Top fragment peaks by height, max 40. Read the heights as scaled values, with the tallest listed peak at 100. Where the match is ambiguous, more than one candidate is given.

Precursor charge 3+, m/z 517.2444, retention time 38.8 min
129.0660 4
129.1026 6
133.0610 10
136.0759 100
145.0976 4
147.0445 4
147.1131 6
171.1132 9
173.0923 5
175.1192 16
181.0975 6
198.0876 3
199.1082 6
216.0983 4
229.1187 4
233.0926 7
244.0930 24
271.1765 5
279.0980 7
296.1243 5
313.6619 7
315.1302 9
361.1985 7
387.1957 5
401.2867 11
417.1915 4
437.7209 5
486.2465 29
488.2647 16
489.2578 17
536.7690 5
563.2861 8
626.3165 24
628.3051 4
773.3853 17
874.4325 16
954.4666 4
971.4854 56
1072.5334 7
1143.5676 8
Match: YN(+0.98)QATPTFHQWR, confident, 98%
PTMs: deamidation on N2 | Precursor error: +0.3 ppm | Bond coverage: 10 of 11 | Protein match: Ena/VASP-like protein (EVL, Q9UI08) | Position in protein: 71-82
Peak labels: Y immonium = 136.0759, int AT-CO = 145.0976, int TP-CO = 171.1132, int AT = 173.0923, y1 = 175.1192, int TP-H2O = 181.0975, int TP = 199.1082, int N(+0.98)Q-CO = 216.0983, int N(+0.98)Q = 244.0930, b2 = 279.0980, y4++ = 313.6619, int N(+0.98)QA = 315.1302, y2 = 361.1985, y5++ = 387.1957, y6++ = 437.7209, y7++ = 486.2465, y3 = 489.2578, y8++ = 536.7690, y9-H2O++ = 563.2861, y4 = 626.3165, y5 = 773.3853, y6 = 874.4325, y7-NH3 = 954.4666, y7 = 971.4854, y8 = 1072.5334, y9 = 1143.5676

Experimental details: Organism of origin: Homo sapiens. Digest: trypsin. MS/MS fragmentation: HCD.